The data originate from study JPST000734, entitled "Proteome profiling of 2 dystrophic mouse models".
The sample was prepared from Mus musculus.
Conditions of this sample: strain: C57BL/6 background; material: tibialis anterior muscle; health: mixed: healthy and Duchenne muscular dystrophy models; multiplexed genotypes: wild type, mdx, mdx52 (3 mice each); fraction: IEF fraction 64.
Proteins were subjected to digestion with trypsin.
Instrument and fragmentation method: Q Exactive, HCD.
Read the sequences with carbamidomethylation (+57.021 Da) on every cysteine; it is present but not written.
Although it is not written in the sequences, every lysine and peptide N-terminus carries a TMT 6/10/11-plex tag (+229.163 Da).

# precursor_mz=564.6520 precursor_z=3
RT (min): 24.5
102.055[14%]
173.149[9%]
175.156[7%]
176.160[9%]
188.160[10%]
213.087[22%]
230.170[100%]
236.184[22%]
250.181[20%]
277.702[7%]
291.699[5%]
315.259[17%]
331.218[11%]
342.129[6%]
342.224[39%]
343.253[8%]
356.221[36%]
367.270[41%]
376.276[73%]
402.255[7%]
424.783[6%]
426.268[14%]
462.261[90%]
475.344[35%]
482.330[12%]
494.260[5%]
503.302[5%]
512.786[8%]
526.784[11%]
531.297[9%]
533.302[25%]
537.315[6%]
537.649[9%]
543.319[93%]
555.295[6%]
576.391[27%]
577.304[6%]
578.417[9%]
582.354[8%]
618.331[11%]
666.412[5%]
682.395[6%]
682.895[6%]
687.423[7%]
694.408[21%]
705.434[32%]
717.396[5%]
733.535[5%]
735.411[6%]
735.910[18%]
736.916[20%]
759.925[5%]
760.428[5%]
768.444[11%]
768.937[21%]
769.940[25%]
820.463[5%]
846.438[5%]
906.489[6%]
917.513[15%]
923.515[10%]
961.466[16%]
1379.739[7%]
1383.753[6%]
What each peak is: 376.276 -> y1 | 475.344 -> y2 | 576.391 -> y3 | 705.434 -> y4 | 820.463 -> y5 | 917.513 -> y6 | 343.253 -> b1 | 250.181 -> b2++ | 494.260 -> b6++ | 687.423 -> y4-H2O | 482.330 -> b2-NH3 | 923.515 -> b6-CH4SO | 315.259 -> a1 | 543.319 -> p-CH4SO+++ | 342.129 -> int. EPD | 102.055 -> imm(E) | 230.170 -> tag ion
Sequence: IRM(ox)EPDETVK
ID confidence: 0.99
Formula: C67[13C]8H128N16[15N]2O23S
Theoretical neutral mass: 1690.9330 Da
Intensity explained: 43%
From protein: UV excision repair protein RAD23 homolog A (Rad23a, P54726)
Residues: 17-26
Taxon: Mus musculus
Neutral mass: 1690.934 Da
Further peaks fit a co-eluting peptide: TAESVEDKK (3+), giving 402.255 -> b2 | 531.297 -> b3 | 618.331 -> b4 | 717.396 -> b5 | 733.535 -> y2 | 846.438 -> b6 | 961.466 -> b7